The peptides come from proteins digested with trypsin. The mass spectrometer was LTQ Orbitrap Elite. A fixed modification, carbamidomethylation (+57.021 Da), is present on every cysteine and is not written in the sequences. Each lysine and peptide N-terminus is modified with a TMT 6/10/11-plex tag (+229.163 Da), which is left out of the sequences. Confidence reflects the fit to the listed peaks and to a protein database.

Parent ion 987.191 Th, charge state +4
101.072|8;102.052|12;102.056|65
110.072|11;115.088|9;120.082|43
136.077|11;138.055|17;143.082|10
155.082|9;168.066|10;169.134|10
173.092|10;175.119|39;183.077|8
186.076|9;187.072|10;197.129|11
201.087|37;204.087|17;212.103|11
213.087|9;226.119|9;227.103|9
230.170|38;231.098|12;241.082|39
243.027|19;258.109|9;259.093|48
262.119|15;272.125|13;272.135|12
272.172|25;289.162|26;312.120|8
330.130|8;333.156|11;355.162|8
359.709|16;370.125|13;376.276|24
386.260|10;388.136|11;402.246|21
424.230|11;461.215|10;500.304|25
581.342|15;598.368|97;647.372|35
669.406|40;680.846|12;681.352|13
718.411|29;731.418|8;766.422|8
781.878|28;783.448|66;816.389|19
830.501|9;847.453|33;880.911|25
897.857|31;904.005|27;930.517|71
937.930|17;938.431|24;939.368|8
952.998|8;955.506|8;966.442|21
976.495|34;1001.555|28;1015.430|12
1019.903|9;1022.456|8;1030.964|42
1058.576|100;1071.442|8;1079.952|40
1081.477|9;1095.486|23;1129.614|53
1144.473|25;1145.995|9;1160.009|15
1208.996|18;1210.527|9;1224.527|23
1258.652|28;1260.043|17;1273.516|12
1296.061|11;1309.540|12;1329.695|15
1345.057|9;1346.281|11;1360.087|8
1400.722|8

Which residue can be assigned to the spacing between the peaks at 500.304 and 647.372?
The gap is 147.068, which matches phenylalanine (F), residue mass 147.068.

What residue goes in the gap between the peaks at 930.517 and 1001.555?
Difference 71.038, in line with alanine (A) (residue mass 71.037).

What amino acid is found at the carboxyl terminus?
Arginine, written R.

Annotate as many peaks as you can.
175.119 [y1 +R], 289.162 [y2 +N], 402.246 [y3 +I], 598.368 [y5 +PV], 669.406 [y6 +A], 783.448 [y7 +N], 930.517 [y8 +F], 1001.555 [y9 +A], 1058.576 [y10 +G], 1129.614 [y11 +A], 1258.652 [y12 +E], 1329.695 [y13 +A], 1400.722 [y14 +A], 386.260 [b2 +GV], 500.304 [b3 +N], 647.372 [b4 +F], 718.411 [b5 +A], 847.453 [b6 +E], 976.495 [b7 +E], 680.846 [b10^2 +PMR], 781.878 [b12^2 +SD], 1015.430 [b16^2], 1079.952 [b17^2 +E], 1144.473 [b18^2 +E], 1208.996 [b19^2 +E], 1273.516 [b20^2 +E], 272.135 [y2-17], 581.342 [y5-17], 766.422 [y7-17], 816.389 [b13-98^2], 880.911 [b14-98^2], 937.930 [b15-98^2], 966.442 [b16-98^2], 1030.964 [b17-98^2], 1071.442 [b17-17^2], 1095.486 [b18-98^2], 1160.009 [b19-98^2], 1224.527 [b20-98^2], 1260.043 [b21-98^2], 1360.087 [b23-98^2], 115.088 [internal AA-28], 143.082 [internal AA], 169.134 [internal PV-28], 173.092 [internal AE-28], 183.077 [internal AE-18], 187.072 [internal GE], 197.129 [internal PV], 201.087 [internal AE], 227.103 [internal EP], 231.098 [internal EE-28], 241.082 [internal EE-18], 258.109 [internal EAG], 259.093 [internal EE], 262.119 [internal NF], 272.125 [internal EAA], 312.120 [internal AEE-18], 330.130 [internal AEE], 333.156 [internal NFA], 370.125 [internal EEE-18], 388.136 [internal EEE], 102.056 [immonium E], 120.082 [immonium F], 230.170 [cleaved tag], 681.352 [b10^2 isotope], 938.431 [b15-98^2 isotope]

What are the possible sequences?
GVNFAEEPMRSDS(ph)ENGEEEEAAEAGAFNAPVINR
ID confidence: fairly confident
Other possibilities: GVNFAEEPMRS(ph)DSENGEEEEAAEAGAFNAPVINR [doubtful]
Too few site-determining ions to place the modification firmly.

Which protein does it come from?
cAMP-dependent protein kinase type II-beta regulatory subunit (Prkar2b, P12369), residues 73 to 106.